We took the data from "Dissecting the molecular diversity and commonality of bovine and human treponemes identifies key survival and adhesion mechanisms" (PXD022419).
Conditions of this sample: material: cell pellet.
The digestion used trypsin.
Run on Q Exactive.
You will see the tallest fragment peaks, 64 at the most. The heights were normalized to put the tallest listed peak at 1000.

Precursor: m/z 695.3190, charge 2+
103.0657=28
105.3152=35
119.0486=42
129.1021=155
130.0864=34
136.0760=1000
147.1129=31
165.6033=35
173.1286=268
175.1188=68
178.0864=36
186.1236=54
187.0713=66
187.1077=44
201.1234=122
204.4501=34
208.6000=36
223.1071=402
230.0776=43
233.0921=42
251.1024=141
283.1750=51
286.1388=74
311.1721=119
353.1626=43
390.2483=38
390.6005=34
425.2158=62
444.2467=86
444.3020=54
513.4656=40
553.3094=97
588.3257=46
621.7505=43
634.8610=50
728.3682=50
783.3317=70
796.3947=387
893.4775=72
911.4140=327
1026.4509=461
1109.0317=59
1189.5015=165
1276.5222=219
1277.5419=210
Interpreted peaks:
y1 +K	147.1129
y3 +SR	390.2483
y4 +Y	553.3094
y6 +NE	796.3947
y7 +D	911.4140
y8 +D	1026.4509
y9 +Y	1189.5015
b2 +IS	201.1234
y1-18	129.1021
y1-17	130.0864
a2	173.1286
SY-28 internal	223.1071
DN internal	230.0776
SY-18 internal	233.0921
SY internal	251.1024
imm. Y	136.0760
Sequences that fit: {"ISYDDNEYSRK": "near certain"}
Modified residues: none
Calculated monoisotopic mass: 1388.6208 Da
Error: +1.9 ppm
Matched intensity: 67%
Cleavages seen: 7 of 10
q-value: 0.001
Measured neutral mass: 1388.623 Da
Termini: one end was not made by the enzyme